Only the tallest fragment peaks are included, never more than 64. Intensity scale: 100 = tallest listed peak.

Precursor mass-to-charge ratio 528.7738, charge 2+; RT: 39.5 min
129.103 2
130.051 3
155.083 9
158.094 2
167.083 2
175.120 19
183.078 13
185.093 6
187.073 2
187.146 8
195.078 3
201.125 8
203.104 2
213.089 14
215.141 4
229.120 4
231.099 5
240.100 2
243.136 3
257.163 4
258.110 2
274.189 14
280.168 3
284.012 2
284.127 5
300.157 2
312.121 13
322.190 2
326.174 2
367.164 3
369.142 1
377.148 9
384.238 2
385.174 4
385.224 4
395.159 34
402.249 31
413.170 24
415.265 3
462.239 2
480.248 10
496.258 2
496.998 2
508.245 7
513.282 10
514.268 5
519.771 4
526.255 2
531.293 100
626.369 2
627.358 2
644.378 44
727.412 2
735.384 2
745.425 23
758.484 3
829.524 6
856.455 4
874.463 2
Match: [Gln->pyro-Glu]-QAETLEQVR - very high
Modifications: cyclisation to pyroglutamate on the N-terminus
Calculated mass: 1055.5247 Da
Share of listed intensity explained: 83%
Species: Homo sapiens
Stretches of unproven order: Q1-A2
Annotated peaks: 175.12 = y(1), 274.19 = y(2), 402.25 = y(3), 531.29 = y(4), 644.38 = y(5), 745.43 = y(6), 874.46 = y(7), 183.08 = b(2), 312.12 = b(3), 413.17 = b(4), 526.26 = b(5), 158.09 = y(1)-NH3, 257.16 = y(2)-NH3, 384.24 = y(3)-H2O, 385.22 = y(3)-NH3, 513.28 = y(4)-H2O, 514.27 = y(4)-NH3, 626.37 = y(5)-H2O, 727.41 = y(6)-H2O, 856.46 = y(7)-H2O, 395.16 = b(4)-H2O, 508.25 = b(5)-H2O, 155.08 = a(2), 284.13 = a(3), 385.17 = a(4), 519.77 = prec-H2O++, 187.15 = int(TL-CO), 203.10 = int(ET-CO), 213.09 = int(ET-H2O), 215.14 = int(TL), 231.10 = int(ET), 240.10 = int(EQ-H2O), 243.14 = int(LE), 258.11 = int(EQ)

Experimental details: This one is from Homo sapiens. Proteins were digested with trypsin. Fragmentation was done with HCD.